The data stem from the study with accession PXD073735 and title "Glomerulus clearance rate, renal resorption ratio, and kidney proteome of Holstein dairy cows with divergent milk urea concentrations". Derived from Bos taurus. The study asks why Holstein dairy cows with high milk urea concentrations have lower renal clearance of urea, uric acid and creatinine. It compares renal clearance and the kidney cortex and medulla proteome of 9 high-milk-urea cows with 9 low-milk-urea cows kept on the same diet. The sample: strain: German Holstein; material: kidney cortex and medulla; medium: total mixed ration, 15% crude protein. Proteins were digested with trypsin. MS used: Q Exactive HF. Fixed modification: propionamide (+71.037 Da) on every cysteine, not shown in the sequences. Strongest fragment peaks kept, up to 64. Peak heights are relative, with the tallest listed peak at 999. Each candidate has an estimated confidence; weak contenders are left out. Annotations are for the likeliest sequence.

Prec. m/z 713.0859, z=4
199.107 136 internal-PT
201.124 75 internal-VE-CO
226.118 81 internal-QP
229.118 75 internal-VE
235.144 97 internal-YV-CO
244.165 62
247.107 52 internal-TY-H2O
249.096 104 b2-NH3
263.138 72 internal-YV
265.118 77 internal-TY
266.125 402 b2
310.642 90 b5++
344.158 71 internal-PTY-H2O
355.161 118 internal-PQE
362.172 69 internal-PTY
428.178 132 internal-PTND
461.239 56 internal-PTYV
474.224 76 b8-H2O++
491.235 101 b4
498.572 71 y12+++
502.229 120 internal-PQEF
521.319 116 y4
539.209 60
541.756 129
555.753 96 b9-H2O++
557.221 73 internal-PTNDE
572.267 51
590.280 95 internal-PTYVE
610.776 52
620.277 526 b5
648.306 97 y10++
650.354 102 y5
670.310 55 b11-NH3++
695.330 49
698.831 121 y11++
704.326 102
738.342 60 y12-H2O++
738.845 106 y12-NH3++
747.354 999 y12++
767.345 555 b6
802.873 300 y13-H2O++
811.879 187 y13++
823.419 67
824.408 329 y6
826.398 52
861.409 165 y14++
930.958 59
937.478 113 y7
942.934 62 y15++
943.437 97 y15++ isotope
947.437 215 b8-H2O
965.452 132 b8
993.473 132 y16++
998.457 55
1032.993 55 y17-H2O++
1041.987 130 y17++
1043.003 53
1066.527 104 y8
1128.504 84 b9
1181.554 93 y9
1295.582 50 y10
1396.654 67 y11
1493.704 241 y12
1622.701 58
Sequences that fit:
1) HQPQEFPTYVEPTNDEICEAFRK	99%
Mods: only the fixed ones | Formula: C126H185N33O41S | Monoisotopic mass: 2848.3126 Da | Explained intensity: 90% | Precursor neutral mass: 2848.314 Da | Order not fixed by the main ion series: H1-Q2, P3-Q4, A20-K23